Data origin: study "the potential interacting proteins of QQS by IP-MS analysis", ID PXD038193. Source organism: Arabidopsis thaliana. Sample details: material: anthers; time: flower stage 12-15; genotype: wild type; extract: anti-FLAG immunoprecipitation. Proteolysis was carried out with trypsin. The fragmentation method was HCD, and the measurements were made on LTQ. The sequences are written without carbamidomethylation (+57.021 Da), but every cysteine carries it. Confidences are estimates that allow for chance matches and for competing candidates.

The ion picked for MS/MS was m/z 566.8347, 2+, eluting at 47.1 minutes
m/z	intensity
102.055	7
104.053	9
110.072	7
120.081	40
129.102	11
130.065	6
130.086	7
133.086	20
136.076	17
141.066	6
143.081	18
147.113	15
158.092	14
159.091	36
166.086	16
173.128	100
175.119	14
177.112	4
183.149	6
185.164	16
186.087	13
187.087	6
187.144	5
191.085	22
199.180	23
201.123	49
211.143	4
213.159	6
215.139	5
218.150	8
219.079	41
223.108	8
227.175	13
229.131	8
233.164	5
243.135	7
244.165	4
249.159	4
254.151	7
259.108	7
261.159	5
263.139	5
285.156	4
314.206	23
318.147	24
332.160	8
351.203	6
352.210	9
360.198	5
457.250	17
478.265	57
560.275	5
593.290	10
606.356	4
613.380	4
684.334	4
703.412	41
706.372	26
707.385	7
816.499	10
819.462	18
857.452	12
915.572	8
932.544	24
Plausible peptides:
* SILLLDPYAK - 99%
Theoretical neutral mass: 1131.6540 Da; Intensity explained: 39%; Backbone bonds with an ion: 7 of 9; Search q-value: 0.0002; Neutral mass: 1131.655 Da
Marked peaks:
a2	173.128
y4	478.265
b2	201.123
y6	706.372
y8	932.544
b3	314.206
y7	819.462
Y immonium	136.076
y1	147.113
y1-H2O	129.102
y5	593.290
internal PYA	332.160
y2	218.150
y1-NH3	130.086